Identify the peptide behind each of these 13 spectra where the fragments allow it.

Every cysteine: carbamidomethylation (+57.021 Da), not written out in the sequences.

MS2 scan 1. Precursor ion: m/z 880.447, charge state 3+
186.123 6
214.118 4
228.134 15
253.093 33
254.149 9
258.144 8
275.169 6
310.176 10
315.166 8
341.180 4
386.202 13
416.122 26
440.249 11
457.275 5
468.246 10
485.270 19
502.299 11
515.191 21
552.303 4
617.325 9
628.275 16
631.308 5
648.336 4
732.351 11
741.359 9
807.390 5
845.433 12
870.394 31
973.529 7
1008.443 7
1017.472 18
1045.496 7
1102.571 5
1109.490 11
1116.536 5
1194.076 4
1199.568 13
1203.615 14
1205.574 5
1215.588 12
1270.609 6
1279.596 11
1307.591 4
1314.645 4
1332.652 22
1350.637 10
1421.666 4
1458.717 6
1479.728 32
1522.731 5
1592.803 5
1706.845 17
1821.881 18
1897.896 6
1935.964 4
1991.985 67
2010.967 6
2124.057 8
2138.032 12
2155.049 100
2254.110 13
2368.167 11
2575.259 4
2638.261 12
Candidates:
- ASLNVYGLDNLFETEKIDDNLQK	99%
Modified residues: none | Share of listed intensity explained: 59% | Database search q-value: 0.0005 | Order not shown by the fragments: A1-L3, G7-L8, N20-L21, Q22-K23
Peak assignments:
186.123 6 internal NV-CO
214.118 4 internal NV
228.134 15 internal LN
253.093 33 n/a
254.149 9 b(3)-H2O
258.144 8 y(2)-NH3
275.169 6 y(2)
310.176 10 n/a
315.166 8 internal SLN
341.180 4 n/a
386.202 13 b(4)
416.122 26 n/a
440.249 11 n/a
457.275 5 a(5)
468.246 10 b(5)-NH3
485.270 19 b(5)
502.299 11 y(4)
515.191 21 n/a
552.303 4 n/a
617.325 9 y(5)
628.275 16 n/a
631.308 5 b(6)-NH3
648.336 4 b(6)
732.351 11 y(6)
741.359 9 n/a
807.390 5 n/a
845.433 12 y(7)
870.394 31 n/a
973.529 7 y(8)
1008.443 7 n/a
1017.472 18 n/a
1045.496 7 n/a
1102.571 5 y(9)
1109.490 11 n/a
1116.536 5 n/a
1194.076 4 n/a
1199.568 13 n/a
1203.615 14 y(10)
1205.574 5 n/a
1215.588 12 n/a
1270.609 6 n/a
1279.596 11 n/a
1307.591 4 n/a
1314.645 4 y(11)-H2O
1332.652 22 y(11)
1350.637 10 n/a
1421.666 4 n/a
1458.717 6 n/a
1479.728 32 y(12)
1522.731 5 n/a
1592.803 5 y(13)
1706.845 17 y(14)
1821.881 18 y(15)
1897.896 6 n/a
1935.964 4 n/a
1991.985 67 y(17)
2010.967 6 n/a
2124.057 8 n/a
2138.032 12 b(19)
2155.049 100 y(18)
2254.110 13 y(19)
2368.167 11 y(20)
2575.259 4 n/a
2638.261 12 n/a

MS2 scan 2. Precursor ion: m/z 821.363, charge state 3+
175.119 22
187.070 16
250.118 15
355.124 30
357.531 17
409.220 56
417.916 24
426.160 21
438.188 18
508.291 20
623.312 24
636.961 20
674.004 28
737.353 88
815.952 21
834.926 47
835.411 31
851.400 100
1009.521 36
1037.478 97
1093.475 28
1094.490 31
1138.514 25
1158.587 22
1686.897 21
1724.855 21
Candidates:
- GEISESTGPSDTYTWNNDVFSR	90%
Modified residues: none | Share of listed intensity explained: 51% | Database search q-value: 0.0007 | Order not shown by the fragments: G1-E2, I3-Y13, F20-S21
Peak assignments:
175.119 22 y(1)
187.070 16 b(2)
250.118 15 n/a
355.124 30 n/a
357.531 17 n/a
409.220 56 y(3)
417.916 24 n/a
426.160 21 n/a
438.188 18 n/a
508.291 20 y(4)
623.312 24 y(5)
636.961 20 n/a
674.004 28 n/a
737.353 88 y(6)
815.952 21 n/a
834.926 47 n/a
835.411 31 n/a
851.400 100 y(7)
1009.521 36 n/a
1037.478 97 y(8)
1093.475 28 n/a
1094.490 31 n/a
1138.514 25 y(9)
1158.587 22 n/a
1686.897 21 n/a
1724.855 21 n/a

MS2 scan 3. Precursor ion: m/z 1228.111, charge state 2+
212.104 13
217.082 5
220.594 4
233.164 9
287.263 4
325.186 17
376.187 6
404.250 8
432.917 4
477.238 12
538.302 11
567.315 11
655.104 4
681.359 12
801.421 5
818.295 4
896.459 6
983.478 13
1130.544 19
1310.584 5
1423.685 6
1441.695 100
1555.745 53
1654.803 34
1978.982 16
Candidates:
- FIDTPNIVNPDVFSSQNYGSLK	99%
Modified residues: none | Share of listed intensity explained: 93% | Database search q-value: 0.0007 | Order not shown by the fragments: F1-D3, P5-I7, P10-V12, S15-Q16, G19-K22
Peak assignments:
212.104 13 internal PN
217.082 5 internal DT
220.594 4 n/a
233.164 9 a(2)
287.263 4 n/a
325.186 17 internal PNI
376.187 6 b(3)
404.250 8 y(4)
432.917 4 n/a
477.238 12 b(4)
538.302 11 internal PNIVN
567.315 11 y(5)
655.104 4 n/a
681.359 12 y(6)
801.421 5 b(7)
818.295 4 n/a
896.459 6 y(8)
983.478 13 y(9)
1130.544 19 y(10)
1310.584 5 n/a
1423.685 6 y(13)-H2O
1441.695 100 y(13)
1555.745 53 y(14)
1654.803 34 y(15)
1978.982 16 y(18)

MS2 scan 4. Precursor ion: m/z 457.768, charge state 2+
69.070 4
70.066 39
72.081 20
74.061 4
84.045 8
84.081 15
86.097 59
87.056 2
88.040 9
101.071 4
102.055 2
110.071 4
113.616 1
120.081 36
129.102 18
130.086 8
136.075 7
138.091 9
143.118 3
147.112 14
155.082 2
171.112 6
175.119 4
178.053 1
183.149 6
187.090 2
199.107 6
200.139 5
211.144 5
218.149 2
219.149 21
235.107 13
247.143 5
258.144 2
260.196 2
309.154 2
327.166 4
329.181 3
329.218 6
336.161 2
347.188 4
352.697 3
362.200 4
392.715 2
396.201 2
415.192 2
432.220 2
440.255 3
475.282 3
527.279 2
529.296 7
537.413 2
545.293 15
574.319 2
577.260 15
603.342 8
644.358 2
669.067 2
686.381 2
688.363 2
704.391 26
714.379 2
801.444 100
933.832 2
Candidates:
- IPTQLSQK	99%
Modified residues: none | Share of listed intensity explained: 62% | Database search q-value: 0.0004 | Order not shown by the fragments: S6-Q7
Peak assignments:
69.070 4 n/a
70.066 39 imm. P
72.081 20 n/a
74.061 4 imm. T
84.045 8 imm. Q-NH3
84.081 15 imm. K-NH3
86.097 59 imm. L/I
87.056 2 n/a
88.040 9 n/a
101.071 4 imm. Q
102.055 2 n/a
110.071 4 n/a
113.616 1 n/a
120.081 36 n/a
129.102 18 y(1)-H2O
130.086 8 y(1)-NH3
136.075 7 n/a
138.091 9 n/a
143.118 3 n/a
147.112 14 y(1)
155.082 2 n/a
171.112 6 internal PT-CO
175.119 4 n/a
178.053 1 n/a
183.149 6 a(2)
187.090 2 n/a
199.107 6 internal PT
200.139 5 n/a
211.144 5 b(2)
218.149 2 n/a
219.149 21 n/a
235.107 13 n/a
247.143 5 n/a
258.144 2 y(2)-NH3
260.196 2 n/a
309.154 2 internal PTQ-H2O
327.166 4 internal PTQ
329.181 3 internal QLS
329.218 6 n/a
336.161 2 n/a
347.188 4 n/a
352.697 3 y(6)^2
362.200 4 y(3)
392.715 2 y(7)-NH3^2
396.201 2 n/a
415.192 2 n/a
432.220 2 n/a
440.255 3 b(4)
475.282 3 y(4)
527.279 2 internal PTQLS
529.296 7 n/a
537.413 2 n/a
545.293 15 n/a
574.319 2 n/a
577.260 15 n/a
603.342 8 y(5)
644.358 2 n/a
669.067 2 n/a
686.381 2 y(6)-H2O
688.363 2 n/a
704.391 26 y(6)
714.379 2 n/a
801.444 100 y(7)
933.832 2 n/a

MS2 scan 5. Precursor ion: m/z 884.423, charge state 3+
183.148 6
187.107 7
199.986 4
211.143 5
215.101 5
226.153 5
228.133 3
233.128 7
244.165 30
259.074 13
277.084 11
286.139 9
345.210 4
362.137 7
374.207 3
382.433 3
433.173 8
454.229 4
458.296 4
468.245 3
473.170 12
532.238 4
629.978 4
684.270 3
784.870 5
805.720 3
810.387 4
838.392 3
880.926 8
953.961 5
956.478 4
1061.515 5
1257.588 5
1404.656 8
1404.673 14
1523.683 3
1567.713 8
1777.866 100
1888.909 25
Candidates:
- GVEM[Oxidation]VDVQPIYFDYDKYDITPK	90%
Modified residues: oxidation on M4 | Share of listed intensity explained: 79% | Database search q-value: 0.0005 | Order not shown by the fragments: G1-E3, D6-Q8, P9-I10, D13-D18, P21-K22
Peak assignments:
183.148 6 internal PI-CO
187.107 7 internal VD-CO
199.986 4 n/a
211.143 5 internal PI
215.101 5 internal VD
226.153 5 y(2)-H2O
228.133 3 internal VQ
233.128 7 n/a
244.165 30 y(2)
259.074 13 internal EM[Oxidation]-H2O
277.084 11 internal EM[Oxidation]
286.139 9 b(3)
345.210 4 y(3)
362.137 7 internal M[Oxidation]VD
374.207 3 internal PIY
382.433 3 n/a
433.173 8 b(4)
454.229 4 n/a
458.296 4 y(4)
468.245 3 b(5)-CH4SO
473.170 12 n/a
532.238 4 b(5)
629.978 4 n/a
684.270 3 n/a
784.870 5 n/a
805.720 3 n/a
810.387 4 n/a
838.392 3 n/a
880.926 8 y(14)-NH3^2
953.961 5 n/a
956.478 4 n/a
1061.515 5 n/a
1257.588 5 y(10)
1404.656 8 n/a
1404.673 14 y(11)
1523.683 3 n/a
1567.713 8 y(12)
1777.866 100 y(14)
1888.909 25 y(15)-NH3

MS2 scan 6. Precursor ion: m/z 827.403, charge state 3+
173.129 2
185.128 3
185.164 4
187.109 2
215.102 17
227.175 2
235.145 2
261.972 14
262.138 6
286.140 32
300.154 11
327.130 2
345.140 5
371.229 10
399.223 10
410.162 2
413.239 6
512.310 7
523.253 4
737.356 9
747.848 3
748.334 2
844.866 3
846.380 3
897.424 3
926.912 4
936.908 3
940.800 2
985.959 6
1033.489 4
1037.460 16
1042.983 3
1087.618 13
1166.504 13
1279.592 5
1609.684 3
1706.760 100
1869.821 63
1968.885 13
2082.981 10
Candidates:
- VDAILVYPDNTLEGGADFRGDDK	99%
Modified residues: none | Share of listed intensity explained: 79% | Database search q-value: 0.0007 | Order not shown by the fragments: V1-D2, P8-D9, N10-T11, G14-D17, F18-D21, D22-K23
Peak assignments:
173.129 2 n/a
185.128 3 internal AI
185.164 4 n/a
187.109 2 a(2)
215.102 17 b(2)
227.175 2 internal IL
235.145 2 n/a
261.972 14 n/a
262.138 6 y(2)
286.140 32 b(3)
300.154 11 internal DAI
327.130 2 internal PDN
345.140 5 n/a
371.229 10 a(4)
399.223 10 b(4)
410.162 2 n/a
413.239 6 internal DAIL
512.310 7 b(5)
523.253 4 n/a
737.356 9 y(6)
747.848 3 y(14)^2
748.334 2 n/a
844.866 3 y(16)-H2O^2
846.380 3 n/a
897.424 3 n/a
926.912 4 y(17)-NH3^2
936.908 3 n/a
940.800 2 n/a
985.959 6 n/a
1033.489 4 n/a
1037.460 16 y(10)
1042.983 3 n/a
1087.618 13 n/a
1166.504 13 y(11)
1279.592 5 y(12)
1609.684 3 n/a
1706.760 100 y(16)
1869.821 63 y(17)
1968.885 13 y(18)
2082.981 10 n/a

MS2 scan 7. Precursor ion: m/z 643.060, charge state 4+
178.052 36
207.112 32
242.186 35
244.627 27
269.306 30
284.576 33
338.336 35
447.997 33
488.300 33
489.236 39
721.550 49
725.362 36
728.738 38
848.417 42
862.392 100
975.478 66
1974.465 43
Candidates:
- LKEYDQAANSFQAQIDNNKEDK	60%
Peak assignments:
178.052 36 n/a
207.112 32 n/a
242.186 35 b(2)
244.627 27 n/a
269.306 30 n/a
284.576 33 n/a
338.336 35 n/a
447.997 33 n/a
488.300 33 n/a
489.236 39 n/a
721.550 49 n/a
725.362 36 n/a
728.738 38 n/a
848.417 42 b(7)
862.392 100 y(7)
975.478 66 y(8)
1974.465 43 n/a

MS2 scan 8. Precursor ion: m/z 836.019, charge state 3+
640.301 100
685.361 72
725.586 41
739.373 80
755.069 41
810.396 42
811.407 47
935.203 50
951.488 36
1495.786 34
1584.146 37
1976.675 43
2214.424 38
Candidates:
- ASGM[Oxidation]DPETNSFGDENQAVSSYQR	60%
Peak assignments:
640.301 100 y(5)
685.361 72 n/a
725.586 41 n/a
739.373 80 y(6)
755.069 41 n/a
810.396 42 y(7)
811.407 47 n/a
935.203 50 n/a
951.488 36 n/a
1495.786 34 n/a
1584.146 37 n/a
1976.675 43 n/a
2214.424 38 n/a

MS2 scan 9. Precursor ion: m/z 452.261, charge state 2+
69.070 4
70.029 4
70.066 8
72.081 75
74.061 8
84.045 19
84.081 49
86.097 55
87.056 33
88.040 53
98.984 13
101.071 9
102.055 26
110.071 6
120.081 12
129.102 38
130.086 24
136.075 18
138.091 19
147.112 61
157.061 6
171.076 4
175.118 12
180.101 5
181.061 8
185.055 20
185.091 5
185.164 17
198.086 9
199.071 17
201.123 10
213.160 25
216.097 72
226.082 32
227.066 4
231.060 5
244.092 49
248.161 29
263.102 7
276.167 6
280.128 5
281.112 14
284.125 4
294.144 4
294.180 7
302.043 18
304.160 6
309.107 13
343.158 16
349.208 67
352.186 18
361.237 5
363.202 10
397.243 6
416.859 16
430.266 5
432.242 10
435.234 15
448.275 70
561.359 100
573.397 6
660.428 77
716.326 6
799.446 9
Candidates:
- NEVIVTTK	99%
Modified residues: none | Share of listed intensity explained: 69% | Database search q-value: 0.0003 | Order not shown by the fragments: N1-E2
Peak assignments:
69.070 4 n/a
70.029 4 n/a
70.066 8 n/a
72.081 75 imm. V
74.061 8 imm. T
84.045 19 imm. E-H2O
84.081 49 imm. K-NH3
86.097 55 imm. L/I
87.056 33 a(1)
88.040 53 n/a
98.984 13 n/a
101.071 9 n/a
102.055 26 imm. E
110.071 6 n/a
120.081 12 n/a
129.102 38 y(1)-H2O
130.086 24 y(1)-NH3
136.075 18 n/a
138.091 19 n/a
147.112 61 y(1)
157.061 6 n/a
171.076 4 n/a
175.118 12 n/a
180.101 5 n/a
181.061 8 n/a
185.055 20 n/a
185.091 5 n/a
185.164 17 internal VI-CO
198.086 9 n/a
199.071 17 n/a
201.123 10 internal VT
213.160 25 internal VI
216.097 72 a(2)
226.082 32 b(2)-H2O
227.066 4 b(2)-NH3
231.060 5 n/a
244.092 49 b(2)
248.161 29 y(2)
263.102 7 n/a
276.167 6 n/a
280.128 5 n/a
281.112 14 n/a
284.125 4 n/a
294.144 4 n/a
294.180 7 n/a
302.043 18 n/a
304.160 6 n/a
309.107 13 n/a
343.158 16 b(3)
349.208 67 y(3)
352.186 18 n/a
361.237 5 n/a
363.202 10 n/a
397.243 6 n/a
416.859 16 n/a
430.266 5 y(4)-H2O
432.242 10 n/a
435.234 15 n/a
448.275 70 y(4)
561.359 100 y(5)
573.397 6 n/a
660.428 77 y(6)
716.326 6 n/a
799.446 9 n/a

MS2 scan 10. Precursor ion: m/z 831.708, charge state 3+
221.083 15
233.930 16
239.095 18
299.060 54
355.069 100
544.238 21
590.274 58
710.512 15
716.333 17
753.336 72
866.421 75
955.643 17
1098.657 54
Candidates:
- EGNFIEGTQDFEM[Oxidation]IIYDEQAK	60%
Peak assignments:
221.083 15 n/a
233.930 16 n/a
239.095 18 n/a
299.060 54 n/a
355.069 100 n/a
544.238 21 b(5)-NH3
590.274 58 y(5)
710.512 15 n/a
716.333 17 n/a
753.336 72 y(6)
866.421 75 y(7)
955.643 17 n/a
1098.657 54 n/a

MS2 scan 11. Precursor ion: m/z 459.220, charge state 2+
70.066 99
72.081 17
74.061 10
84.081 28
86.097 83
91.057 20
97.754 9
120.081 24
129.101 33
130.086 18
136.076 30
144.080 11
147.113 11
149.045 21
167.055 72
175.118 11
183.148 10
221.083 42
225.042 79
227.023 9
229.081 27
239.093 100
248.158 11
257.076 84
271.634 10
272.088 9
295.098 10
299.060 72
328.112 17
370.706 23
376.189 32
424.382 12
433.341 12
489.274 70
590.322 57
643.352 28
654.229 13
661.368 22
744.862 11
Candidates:
- [Gln->pyro-Glu]-QESTQVSR	90%
Modified residues: cyclisation to pyroglutamate on the N-terminus | Share of listed intensity explained: 15% | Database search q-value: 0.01 | Order not shown by the fragments: Q1-S3, Q5-S7
Peak assignments:
70.066 99 n/a
72.081 17 imm. V
74.061 10 imm. T
84.081 28 n/a
86.097 83 n/a
91.057 20 n/a
97.754 9 n/a
120.081 24 n/a
129.101 33 n/a
130.086 18 n/a
136.076 30 n/a
144.080 11 n/a
147.113 11 n/a
149.045 21 n/a
167.055 72 n/a
175.118 11 y(1)
183.148 10 n/a
221.083 42 n/a
225.042 79 n/a
227.023 9 n/a
229.081 27 n/a
239.093 100 n/a
248.158 11 n/a
257.076 84 n/a
271.634 10 n/a
272.088 9 n/a
295.098 10 n/a
299.060 72 n/a
328.112 17 b(3)
370.706 23 n/a
376.189 32 n/a
424.382 12 n/a
433.341 12 n/a
489.274 70 y(4)
590.322 57 y(5)
643.352 28 n/a
654.229 13 n/a
661.368 22 n/a
744.862 11 n/a

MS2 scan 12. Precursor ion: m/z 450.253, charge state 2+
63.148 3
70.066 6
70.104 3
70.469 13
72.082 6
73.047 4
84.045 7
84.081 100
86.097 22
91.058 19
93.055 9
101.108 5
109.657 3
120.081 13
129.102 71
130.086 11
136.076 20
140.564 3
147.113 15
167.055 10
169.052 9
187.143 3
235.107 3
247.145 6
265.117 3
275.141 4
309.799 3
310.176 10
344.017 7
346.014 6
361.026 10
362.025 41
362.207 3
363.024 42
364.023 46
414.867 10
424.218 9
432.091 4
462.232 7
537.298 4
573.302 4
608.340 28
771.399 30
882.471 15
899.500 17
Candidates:
- KYALNYK	99%
Modified residues: none | Share of listed intensity explained: 53% | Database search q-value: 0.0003 | Order not shown by the fragments: none
Peak assignments:
63.148 3 n/a
70.066 6 n/a
70.104 3 n/a
70.469 13 n/a
72.082 6 n/a
73.047 4 n/a
84.045 7 n/a
84.081 100 imm. K-NH3
86.097 22 imm. L/I
91.058 19 n/a
93.055 9 n/a
101.108 5 a(1)
109.657 3 n/a
120.081 13 n/a
129.102 71 y(1)-H2O
130.086 11 y(1)-NH3
136.076 20 imm. Y
140.564 3 n/a
147.113 15 y(1)
167.055 10 n/a
169.052 9 n/a
187.143 3 n/a
235.107 3 n/a
247.145 6 n/a
265.117 3 n/a
275.141 4 b(2)-NH3
309.799 3 n/a
310.176 10 y(2)
344.017 7 n/a
346.014 6 n/a
361.026 10 n/a
362.025 41 n/a
362.207 3 n/a
363.024 42 n/a
364.023 46 n/a
414.867 10 n/a
424.218 9 y(3)
432.091 4 n/a
462.232 7 internal YALN
537.298 4 y(4)
573.302 4 b(5)-NH3
608.340 28 y(5)
771.399 30 y(6)
882.471 15 n/a
899.500 17 p

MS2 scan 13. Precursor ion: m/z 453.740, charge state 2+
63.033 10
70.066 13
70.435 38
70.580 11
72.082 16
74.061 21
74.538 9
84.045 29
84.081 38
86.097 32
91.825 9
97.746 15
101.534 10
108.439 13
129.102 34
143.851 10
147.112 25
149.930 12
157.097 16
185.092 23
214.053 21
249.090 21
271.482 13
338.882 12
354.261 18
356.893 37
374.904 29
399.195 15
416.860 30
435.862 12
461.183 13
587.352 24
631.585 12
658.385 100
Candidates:
- TM[Oxidation]AVNNLK	90%
Modified residues: oxidation on M2 | Share of listed intensity explained: 45% | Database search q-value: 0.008 | Order not shown by the fragments: T1-M2, V4-L7
Peak assignments:
63.033 10 n/a
70.066 13 n/a
70.435 38 n/a
70.580 11 n/a
72.082 16 imm. V
74.061 21 a(1)
74.538 9 n/a
84.045 29 n/a
84.081 38 imm. K-NH3
86.097 32 imm. L/I
91.825 9 n/a
97.746 15 n/a
101.534 10 n/a
108.439 13 n/a
129.102 34 y(1)-H2O
143.851 10 n/a
147.112 25 y(1)
149.930 12 n/a
157.097 16 n/a
185.092 23 b(2)-CH4SO
214.053 21 n/a
249.090 21 b(2)
271.482 13 n/a
338.882 12 n/a
354.261 18 n/a
356.893 37 n/a
374.904 29 n/a
399.195 15 n/a
416.860 30 n/a
435.862 12 n/a
461.183 13 n/a
587.352 24 y(5)
631.585 12 n/a
658.385 100 y(6)

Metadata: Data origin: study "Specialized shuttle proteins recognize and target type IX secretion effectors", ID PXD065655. The specimen is from Flavobacterium johnsoniae. The digest was prepared with trypsin. Instrument: Q Exactive Plus. The peak lists were processed by MaxQuant, which moves fragments of known charge to their 1+ m/z.